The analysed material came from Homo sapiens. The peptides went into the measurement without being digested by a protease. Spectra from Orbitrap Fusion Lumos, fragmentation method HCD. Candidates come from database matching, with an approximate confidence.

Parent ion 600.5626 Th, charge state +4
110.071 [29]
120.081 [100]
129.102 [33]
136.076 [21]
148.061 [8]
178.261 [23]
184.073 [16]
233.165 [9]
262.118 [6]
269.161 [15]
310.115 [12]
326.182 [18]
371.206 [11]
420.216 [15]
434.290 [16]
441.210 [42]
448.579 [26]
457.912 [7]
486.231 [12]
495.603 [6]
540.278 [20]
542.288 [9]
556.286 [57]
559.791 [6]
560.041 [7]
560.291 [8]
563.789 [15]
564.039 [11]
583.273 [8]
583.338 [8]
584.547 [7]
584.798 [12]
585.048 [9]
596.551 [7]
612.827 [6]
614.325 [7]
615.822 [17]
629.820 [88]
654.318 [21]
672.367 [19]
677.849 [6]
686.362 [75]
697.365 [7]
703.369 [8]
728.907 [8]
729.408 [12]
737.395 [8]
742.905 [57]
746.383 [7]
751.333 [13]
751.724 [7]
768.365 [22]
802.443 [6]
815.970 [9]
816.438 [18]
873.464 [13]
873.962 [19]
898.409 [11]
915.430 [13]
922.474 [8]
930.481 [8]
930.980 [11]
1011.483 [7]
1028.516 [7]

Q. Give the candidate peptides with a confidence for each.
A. RVDDKVNFHFILFNNVDGHL (99%)

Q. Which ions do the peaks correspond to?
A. immonium H at 110.071, b2-NH3++ at 120.081, int(NF) at 262.118, y2 at 269.161, int(DGH) at 310.115, y3 at 326.182, b3 at 371.206, b10+++ at 420.216, y4 at 441.210, b11+++ at 457.912, b4 at 486.231, b12+++ at 495.603, y5 at 540.278, b9++ at 556.286, b5 at 614.325, b10++ at 629.820, y6 at 654.318, b11-NH3++ at 677.849, b11++ at 686.362, b12++ at 742.905, y7-NH3 at 751.333, y7 at 768.365, b13++ at 816.438, b14++ at 873.464, b14++ isotope at 873.962, y8-NH3 at 898.409, y8 at 915.430, b15++ at 930.481, b15++ isotope at 930.980, y9-NH3 at 1011.483, y9 at 1028.516